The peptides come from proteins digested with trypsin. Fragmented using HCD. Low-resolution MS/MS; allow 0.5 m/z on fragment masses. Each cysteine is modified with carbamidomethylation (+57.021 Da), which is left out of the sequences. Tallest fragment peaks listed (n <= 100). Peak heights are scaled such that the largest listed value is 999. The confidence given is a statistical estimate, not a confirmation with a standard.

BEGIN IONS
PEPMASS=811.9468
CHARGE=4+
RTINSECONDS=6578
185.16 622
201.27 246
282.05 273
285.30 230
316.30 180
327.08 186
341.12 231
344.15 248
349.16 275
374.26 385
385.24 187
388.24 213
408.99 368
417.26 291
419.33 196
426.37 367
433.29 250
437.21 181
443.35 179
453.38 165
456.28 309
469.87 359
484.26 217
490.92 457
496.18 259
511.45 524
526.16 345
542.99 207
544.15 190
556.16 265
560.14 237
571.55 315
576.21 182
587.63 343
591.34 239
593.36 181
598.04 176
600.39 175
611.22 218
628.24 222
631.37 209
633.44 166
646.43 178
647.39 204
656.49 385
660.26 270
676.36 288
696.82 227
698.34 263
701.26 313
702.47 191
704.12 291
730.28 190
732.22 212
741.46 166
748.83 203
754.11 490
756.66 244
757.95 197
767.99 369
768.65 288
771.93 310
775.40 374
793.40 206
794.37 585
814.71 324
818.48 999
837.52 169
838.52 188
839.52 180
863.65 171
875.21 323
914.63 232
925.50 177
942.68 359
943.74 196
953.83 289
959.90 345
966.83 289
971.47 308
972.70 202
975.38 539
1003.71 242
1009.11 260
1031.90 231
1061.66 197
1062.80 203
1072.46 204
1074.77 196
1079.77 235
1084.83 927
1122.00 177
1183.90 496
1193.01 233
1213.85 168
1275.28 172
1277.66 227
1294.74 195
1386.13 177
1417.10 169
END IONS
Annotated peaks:
| m/z | ion |
|---|---|
| 646.43 | y6+ |
| 814.71 | y8+ |
| 942.68 | y9+ |
| 1079.77 | y10+ |
| 1193.01 | y11+ |
| 875.21 | y17++ |
| 975.38 | y19++ |
| 1031.90 | y20++ |
| 1084.83 | b10+ |
| 542.99 | b10++ |
| 1183.90 | b11+ |
| 1062.80 | y10-NH3+ |
| 185.16 | a2+ |
| 943.74 | y9+ isotope |
Likeliest peptide: VIGAIDKEEEVIAEADGVITLHQPASILVSK, 0.99
Modified residues: none
Molecular formula: C144H242N36O48
Cleavages seen: 9 of 30
Protein match: DNA-directed RNA polymerase subunit beta' (rpoC, Q9RVW0)
Position in protein: 384-414